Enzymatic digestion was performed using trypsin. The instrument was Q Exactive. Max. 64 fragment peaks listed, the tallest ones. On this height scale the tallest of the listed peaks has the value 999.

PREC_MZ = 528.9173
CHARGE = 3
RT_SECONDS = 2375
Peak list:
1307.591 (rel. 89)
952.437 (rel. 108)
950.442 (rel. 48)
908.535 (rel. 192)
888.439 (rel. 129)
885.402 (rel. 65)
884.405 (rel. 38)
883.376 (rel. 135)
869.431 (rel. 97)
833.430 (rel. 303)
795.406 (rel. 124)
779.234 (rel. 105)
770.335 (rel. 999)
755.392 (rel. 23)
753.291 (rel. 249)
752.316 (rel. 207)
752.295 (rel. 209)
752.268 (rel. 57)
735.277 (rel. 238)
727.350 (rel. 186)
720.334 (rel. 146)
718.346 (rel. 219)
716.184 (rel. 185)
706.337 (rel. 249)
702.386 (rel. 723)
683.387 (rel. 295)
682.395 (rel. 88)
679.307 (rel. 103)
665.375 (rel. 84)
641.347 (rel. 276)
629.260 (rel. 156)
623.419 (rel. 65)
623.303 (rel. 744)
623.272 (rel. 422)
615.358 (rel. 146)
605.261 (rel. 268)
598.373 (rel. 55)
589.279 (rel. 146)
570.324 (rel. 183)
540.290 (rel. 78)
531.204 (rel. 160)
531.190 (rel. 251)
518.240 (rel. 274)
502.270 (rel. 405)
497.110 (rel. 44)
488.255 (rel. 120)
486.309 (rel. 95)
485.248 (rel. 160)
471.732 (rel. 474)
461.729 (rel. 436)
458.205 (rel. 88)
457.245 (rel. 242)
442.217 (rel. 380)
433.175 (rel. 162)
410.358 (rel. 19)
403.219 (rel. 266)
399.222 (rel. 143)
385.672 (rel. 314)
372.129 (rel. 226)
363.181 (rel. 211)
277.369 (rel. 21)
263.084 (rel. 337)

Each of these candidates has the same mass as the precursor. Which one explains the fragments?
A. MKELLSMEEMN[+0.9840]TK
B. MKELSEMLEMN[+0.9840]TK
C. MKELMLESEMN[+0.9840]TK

Choose A, MKELLSMEEMN[+0.9840]TK. Matches (b and y ions) = 7 for A, 5 for B and 5 for C.

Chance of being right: 0.90
Annotation:
mz,ion
433.175,y7-H2O++
485.248,b4-NH3
502.270,b4
605.261,y5-H2O
615.358,b5
623.272,y5
702.386,b6
718.346,y12-H2O++
727.350,y12++
752.316,y6
833.430,b7
1307.591,y11-H2O